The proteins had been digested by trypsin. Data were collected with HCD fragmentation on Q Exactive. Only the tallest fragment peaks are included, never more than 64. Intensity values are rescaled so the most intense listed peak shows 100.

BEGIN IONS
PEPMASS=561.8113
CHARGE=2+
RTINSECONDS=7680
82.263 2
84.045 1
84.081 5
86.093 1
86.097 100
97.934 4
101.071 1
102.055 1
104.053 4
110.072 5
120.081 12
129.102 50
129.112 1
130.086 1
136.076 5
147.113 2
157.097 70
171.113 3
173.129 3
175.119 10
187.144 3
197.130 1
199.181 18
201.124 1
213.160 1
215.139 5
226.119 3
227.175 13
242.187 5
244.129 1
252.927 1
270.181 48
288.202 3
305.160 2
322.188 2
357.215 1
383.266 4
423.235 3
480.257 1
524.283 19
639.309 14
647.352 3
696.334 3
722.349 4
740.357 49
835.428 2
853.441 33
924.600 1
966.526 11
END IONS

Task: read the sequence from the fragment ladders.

Precursor m/z = 561.8113, charge = 2+, neutral mass = 1121.608 Da.

The y-ion series, read from the C-terminus, with a start of 19.018 (water plus a proton):
y1 175.119: +156.101 = R
y2 322.188: +147.069 = F
y3 423.235: +101.047 = T
y4 524.283: +101.048 = T
y5 639.309: +115.026 = D
y6 740.357: +101.048 = T
y7 853.441: +113.084 = L/I
y8 966.526: +113.085 = L/I
Interval from the last y ion to the full peptide (MH+): 156.09 = possibly R, or G + V

Reading from the N-terminal end, the b series starts at a proton (1.007):
b? 157.097: +156.090 = possibly R, or G + V
b? 270.181: +113.084 = L/I
b? 383.266: +113.085 = L/I

Sequence with mass gaps: {156.090}LLTDTTFR. Read L as L or I.

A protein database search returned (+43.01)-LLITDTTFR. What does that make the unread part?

156.090 Da is (+43.01)-L, whose residues add up to 156.090.
Its calculated mass is 1121.608 Da, and the precursor gives 1121.608.

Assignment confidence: probable
Fragment matches:
ion	m/z
imm. L/I	86.097
imm. F	120.081
a1+	129.102
imm. R	129.112
b1+	157.097
y1+	175.119
int. IT-CO	187.144
int. IT-H2O	197.130
int. LI-CO	199.181
int. IT	215.139
int. LI	227.175
a2+	242.187
b2+	270.181
y2-NH3+	305.160
y2+	322.188
b3+	383.266
y3+	423.235
y4+	524.283
y5+	639.309
y6-H2O+	722.349
y6+	740.357
y7-H2O+	835.428
y7+	853.441
y8+	966.526